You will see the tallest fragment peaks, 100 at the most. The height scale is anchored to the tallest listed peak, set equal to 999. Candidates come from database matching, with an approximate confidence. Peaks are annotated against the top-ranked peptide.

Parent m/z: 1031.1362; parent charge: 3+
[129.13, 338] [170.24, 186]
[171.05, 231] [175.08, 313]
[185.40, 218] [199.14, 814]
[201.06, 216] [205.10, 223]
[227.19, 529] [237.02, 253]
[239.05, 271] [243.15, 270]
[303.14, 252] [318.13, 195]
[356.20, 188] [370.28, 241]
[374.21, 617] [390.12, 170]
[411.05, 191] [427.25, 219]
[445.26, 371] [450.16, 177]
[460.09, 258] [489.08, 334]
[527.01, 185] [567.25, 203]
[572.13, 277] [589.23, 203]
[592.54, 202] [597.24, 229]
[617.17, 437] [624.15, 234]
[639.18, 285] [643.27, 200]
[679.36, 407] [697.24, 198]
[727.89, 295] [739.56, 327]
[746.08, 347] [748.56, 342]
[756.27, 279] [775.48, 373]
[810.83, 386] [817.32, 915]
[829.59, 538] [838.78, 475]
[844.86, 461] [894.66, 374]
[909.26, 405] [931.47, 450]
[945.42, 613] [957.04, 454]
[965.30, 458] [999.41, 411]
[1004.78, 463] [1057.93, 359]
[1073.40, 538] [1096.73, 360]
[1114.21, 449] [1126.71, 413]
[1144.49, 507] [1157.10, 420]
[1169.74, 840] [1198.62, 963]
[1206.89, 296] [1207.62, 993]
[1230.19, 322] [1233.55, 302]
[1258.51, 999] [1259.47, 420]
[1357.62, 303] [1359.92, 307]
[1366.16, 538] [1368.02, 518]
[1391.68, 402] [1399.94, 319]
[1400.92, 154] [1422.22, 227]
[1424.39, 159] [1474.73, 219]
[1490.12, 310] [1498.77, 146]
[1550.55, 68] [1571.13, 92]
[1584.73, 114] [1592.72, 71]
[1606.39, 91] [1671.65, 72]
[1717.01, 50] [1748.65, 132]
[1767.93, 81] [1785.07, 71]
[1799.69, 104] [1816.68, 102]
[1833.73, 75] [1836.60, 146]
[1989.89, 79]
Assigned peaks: no assignments
Best hit: not identified
Measured neutral mass: 3090.387 Da

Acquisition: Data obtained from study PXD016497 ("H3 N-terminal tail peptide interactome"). The biological source of the sample is Xenopus laevis. Experimental condition: material: egg extract; extract: biotinylated H3.3 N-terminal tail peptide pull-down, streptavidin beads. Protein cleavage by trypsin. MS2 spectra: HCD, acquired on Orbitrap Fusion. Fragments were measured at unit resolution, so match them within 0.5 m/z.